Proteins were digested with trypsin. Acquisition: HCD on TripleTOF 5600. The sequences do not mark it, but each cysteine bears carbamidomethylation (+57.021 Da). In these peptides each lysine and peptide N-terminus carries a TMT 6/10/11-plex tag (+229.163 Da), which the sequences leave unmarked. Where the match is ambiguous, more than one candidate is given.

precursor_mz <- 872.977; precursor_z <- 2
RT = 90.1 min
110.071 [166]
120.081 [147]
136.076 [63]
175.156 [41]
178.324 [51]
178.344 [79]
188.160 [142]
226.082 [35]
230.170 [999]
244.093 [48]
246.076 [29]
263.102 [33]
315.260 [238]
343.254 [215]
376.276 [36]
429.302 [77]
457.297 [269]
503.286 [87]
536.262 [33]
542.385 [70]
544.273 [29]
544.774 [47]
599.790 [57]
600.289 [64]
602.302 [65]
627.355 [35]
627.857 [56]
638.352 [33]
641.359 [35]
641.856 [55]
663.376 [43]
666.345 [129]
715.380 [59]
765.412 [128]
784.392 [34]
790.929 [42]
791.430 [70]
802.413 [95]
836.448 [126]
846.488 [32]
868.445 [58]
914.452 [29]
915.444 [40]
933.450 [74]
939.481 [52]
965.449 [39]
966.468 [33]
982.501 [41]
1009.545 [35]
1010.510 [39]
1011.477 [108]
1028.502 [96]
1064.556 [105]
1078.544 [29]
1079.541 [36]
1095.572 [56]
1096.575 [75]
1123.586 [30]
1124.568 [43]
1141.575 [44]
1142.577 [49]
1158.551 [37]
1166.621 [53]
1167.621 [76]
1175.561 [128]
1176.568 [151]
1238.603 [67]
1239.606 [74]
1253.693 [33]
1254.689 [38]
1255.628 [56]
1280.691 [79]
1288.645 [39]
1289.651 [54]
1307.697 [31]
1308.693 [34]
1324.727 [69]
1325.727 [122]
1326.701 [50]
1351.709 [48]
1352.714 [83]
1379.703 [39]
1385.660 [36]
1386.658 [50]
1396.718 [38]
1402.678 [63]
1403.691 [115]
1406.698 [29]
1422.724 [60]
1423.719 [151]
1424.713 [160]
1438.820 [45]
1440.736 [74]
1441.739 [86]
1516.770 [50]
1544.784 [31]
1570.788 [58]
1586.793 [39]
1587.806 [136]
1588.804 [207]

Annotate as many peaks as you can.
120.081 imm(F), 136.076 imm(Y), 315.260 a1, 343.254 b1, 376.276 y1, 429.302 a2, 457.297 b2, 542.385 a3, 663.376 y4, 1064.556 b7-H2O, 1158.551 y8-NH3, 1175.561 y8, 1176.568 y8 iso1, 1288.645 y9, 1289.651 y9 iso1, 1385.660 y10-NH3, 1386.658 y10-NH3 iso1, 1402.678 y10

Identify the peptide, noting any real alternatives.
INLYDSFEASK - 90%

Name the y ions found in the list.
y1, y4, y8, y9 and y10.

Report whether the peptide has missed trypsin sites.
No site was missed.

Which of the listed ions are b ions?
b1 and b2.